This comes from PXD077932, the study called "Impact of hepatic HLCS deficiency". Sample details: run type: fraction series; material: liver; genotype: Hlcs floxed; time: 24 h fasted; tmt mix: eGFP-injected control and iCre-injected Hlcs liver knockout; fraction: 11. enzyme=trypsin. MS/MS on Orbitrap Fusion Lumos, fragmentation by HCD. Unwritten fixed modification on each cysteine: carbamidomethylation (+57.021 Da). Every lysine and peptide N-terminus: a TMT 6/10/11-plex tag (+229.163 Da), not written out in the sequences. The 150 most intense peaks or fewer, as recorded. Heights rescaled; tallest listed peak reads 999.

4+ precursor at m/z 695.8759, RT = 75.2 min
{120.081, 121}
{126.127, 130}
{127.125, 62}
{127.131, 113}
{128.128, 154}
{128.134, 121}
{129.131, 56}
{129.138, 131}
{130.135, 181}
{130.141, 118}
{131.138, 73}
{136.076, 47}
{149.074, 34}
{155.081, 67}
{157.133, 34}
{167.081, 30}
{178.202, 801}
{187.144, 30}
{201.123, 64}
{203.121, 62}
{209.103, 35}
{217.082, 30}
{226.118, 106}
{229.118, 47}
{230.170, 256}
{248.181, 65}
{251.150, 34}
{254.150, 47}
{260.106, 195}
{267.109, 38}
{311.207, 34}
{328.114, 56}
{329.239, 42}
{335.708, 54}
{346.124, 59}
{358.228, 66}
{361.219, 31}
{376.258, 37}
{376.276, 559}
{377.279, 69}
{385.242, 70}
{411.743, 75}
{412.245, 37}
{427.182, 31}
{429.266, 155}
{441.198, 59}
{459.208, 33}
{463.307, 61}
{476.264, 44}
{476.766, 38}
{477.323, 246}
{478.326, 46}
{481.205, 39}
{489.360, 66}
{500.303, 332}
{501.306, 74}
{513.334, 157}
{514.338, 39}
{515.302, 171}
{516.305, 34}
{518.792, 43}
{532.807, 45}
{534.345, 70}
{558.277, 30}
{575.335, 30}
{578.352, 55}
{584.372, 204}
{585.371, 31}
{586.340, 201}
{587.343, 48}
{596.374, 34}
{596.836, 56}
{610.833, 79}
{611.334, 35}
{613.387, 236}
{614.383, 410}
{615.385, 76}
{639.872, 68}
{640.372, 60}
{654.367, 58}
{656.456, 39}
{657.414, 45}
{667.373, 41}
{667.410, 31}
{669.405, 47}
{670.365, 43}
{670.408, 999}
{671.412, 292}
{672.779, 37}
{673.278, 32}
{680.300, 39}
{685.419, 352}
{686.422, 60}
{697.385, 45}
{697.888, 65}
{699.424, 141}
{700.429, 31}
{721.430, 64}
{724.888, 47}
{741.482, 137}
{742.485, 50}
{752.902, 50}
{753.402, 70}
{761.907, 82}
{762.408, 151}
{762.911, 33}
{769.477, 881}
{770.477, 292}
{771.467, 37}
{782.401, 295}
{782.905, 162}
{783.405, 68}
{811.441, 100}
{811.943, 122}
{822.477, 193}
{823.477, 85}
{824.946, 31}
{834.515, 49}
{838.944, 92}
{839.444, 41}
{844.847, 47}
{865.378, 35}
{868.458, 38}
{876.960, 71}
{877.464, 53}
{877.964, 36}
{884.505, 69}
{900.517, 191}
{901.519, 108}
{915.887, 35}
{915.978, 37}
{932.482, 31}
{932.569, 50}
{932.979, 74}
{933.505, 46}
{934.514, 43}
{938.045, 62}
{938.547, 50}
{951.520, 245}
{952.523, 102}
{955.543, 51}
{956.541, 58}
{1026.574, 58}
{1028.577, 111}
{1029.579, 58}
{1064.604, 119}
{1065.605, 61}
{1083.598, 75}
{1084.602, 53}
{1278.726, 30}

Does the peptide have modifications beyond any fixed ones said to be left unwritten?
No, there is none to report.

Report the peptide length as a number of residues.
Residue count: 21.

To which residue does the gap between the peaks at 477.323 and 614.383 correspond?
The two peaks differ by 137.060; this matches histidine (H), residue mass 137.059.

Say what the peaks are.
reporter ion: 126.13
reporter ion: 127.13
reporter ion: 127.13
reporter ion: 128.13
reporter ion: 128.13
reporter ion: 129.13
reporter ion: 129.14
reporter ion: 130.14
reporter ion: 130.14
reporter ion: 131.14
internal VE-CO: 201.12
internal HA: 209.10
internal DT: 217.08
internal VE: 229.12
intact tag: 230.17
internal MQ: 260.11
internal EH: 267.11
internal EDT-H2O: 328.11
internal EDT: 346.12
b1: 358.23
y1: 376.28
y1 M+1: 377.28
y5^2+: 411.74
y5^2+ M+1: 412.25
b2: 429.27
internal EDTL: 459.21
y6^2+: 476.26
y6^2+ M+1: 476.77
y2: 477.32
y2 M+1: 478.33
b3: 500.30
b3 M+1: 501.31
y7^2+: 532.81
y3-H2O: 596.37
b4: 613.39
y3: 614.38
y3 M+1: 615.39
y9^2+: 639.87
y9^2+ M+1: 640.37
y4-H2O: 667.41
b5: 670.41
b5 M+1: 671.41
y4: 685.42
y4 M+1: 686.42
a6: 741.48
a6 M+1: 742.49
y11-H2O^2+: 752.90
y11-H2O^2+ M+1: 753.40
y11^2+: 761.91
y11^2+ M+1: 762.41
y11^2+ M+2: 762.91
b6: 769.48
b6 M+1: 770.48
y12^2+: 811.44
y12^2+ M+1: 811.94
y5: 822.48
y5 M+1: 823.48
y13^2+: 876.96
y13^2+ M+1: 877.46
y13^2+ M+2: 877.96
b7: 900.52
b7 M+1: 901.52
y14-NH3^2+: 932.48
y6-H2O: 933.51
y6-H2O M+1: 934.51
y6: 951.52
y6 M+1: 952.52
b8: 1028.58
b8 M+1: 1029.58
y7: 1064.60
y7 M+1: 1065.61
y9: 1278.73

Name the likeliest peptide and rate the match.
1) QAALGVMQMVEDTLIEHAHTK (confidence 0.99)